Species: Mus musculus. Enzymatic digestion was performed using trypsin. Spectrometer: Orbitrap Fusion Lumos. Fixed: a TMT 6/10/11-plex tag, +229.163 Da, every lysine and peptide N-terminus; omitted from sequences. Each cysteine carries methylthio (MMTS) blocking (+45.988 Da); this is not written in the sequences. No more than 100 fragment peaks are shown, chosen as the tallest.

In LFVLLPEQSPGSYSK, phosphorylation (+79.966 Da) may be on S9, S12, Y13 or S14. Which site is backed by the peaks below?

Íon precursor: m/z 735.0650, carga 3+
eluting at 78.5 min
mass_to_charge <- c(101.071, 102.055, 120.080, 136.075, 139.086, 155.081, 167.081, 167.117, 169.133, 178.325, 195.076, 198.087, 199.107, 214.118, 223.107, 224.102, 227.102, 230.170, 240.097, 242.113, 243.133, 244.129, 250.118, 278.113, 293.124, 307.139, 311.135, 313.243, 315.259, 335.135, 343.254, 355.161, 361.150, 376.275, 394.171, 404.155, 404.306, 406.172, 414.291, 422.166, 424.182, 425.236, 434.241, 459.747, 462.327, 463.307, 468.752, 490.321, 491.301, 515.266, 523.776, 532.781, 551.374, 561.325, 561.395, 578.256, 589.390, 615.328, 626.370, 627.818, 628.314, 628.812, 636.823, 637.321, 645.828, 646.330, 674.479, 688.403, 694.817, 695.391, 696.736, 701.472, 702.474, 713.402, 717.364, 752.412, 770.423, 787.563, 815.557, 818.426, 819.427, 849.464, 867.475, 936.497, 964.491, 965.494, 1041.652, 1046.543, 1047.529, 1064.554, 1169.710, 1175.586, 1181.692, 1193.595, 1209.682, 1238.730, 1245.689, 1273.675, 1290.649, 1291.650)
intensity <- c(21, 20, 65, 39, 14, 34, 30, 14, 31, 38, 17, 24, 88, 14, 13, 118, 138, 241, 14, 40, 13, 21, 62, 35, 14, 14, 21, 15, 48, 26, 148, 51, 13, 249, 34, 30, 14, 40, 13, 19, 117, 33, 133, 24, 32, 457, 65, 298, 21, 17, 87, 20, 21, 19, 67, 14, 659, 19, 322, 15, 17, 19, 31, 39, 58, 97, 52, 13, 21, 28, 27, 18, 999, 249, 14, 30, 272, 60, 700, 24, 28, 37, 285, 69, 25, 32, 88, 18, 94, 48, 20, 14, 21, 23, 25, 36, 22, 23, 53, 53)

Placement on S9 fits y4 at 713.402, y5 at 770.423 and y6 at 867.475; placement on S12 does not. Agreement with y3 at 626.370, y5 at 770.423 and y6 at 867.475 is found for S9 but not for Y13. Ion evidence (y2 at 463.307, y3 at 626.370 and y6 at 867.475) fits S9, not S14. So it is S9: LFVLLPEQS(ph)PGSYSK.

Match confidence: almost certain
Marked peaks: 376.275 -> y1 | 463.307 -> y2 | 626.370 -> y3 | 713.402 -> y4 | 770.423 -> y5 | 867.475 -> y6 | 434.241 -> y6²⁺ | 694.817 -> y10²⁺ | 343.254 -> b1 | 490.321 -> b2 | 589.390 -> b3 | 702.474 -> b4 | 815.557 -> b5 | 1041.652 -> b7 | 1169.710 -> b8 | 695.391 -> y4-H2O | 752.412 -> y5-H2O | 849.464 -> y6-H2O | 425.236 -> y6-H2O²⁺ | 936.497 -> y7-H3PO4 | 468.752 -> y7-H3PO4²⁺ | 1064.554 -> y8-H3PO4 | 532.781 -> y8-H3PO4²⁺ | 1193.595 -> y9-H3PO4 | 1290.649 -> y10-H3PO4 | 645.828 -> y10-H3PO4²⁺ | 1238.730 -> b9-H3PO4 | 315.259 -> a1 | 462.327 -> a2 | 561.395 -> a3 | 674.479 -> a4 | 787.563 -> a5 | 155.081 -> internal PG | 199.107 -> internal PE-CO | 224.102 -> internal PGS-H2O | 227.102 -> internal PE | 242.113 -> internal PGS | 355.161 -> internal PEQ | 101.071 -> imm(Q) | 102.055 -> imm(E) | 120.080 -> imm(F) | 136.075 -> imm(Y) | 230.170 -> cleaved tag | 1291.650 -> y10-H3PO4 iso1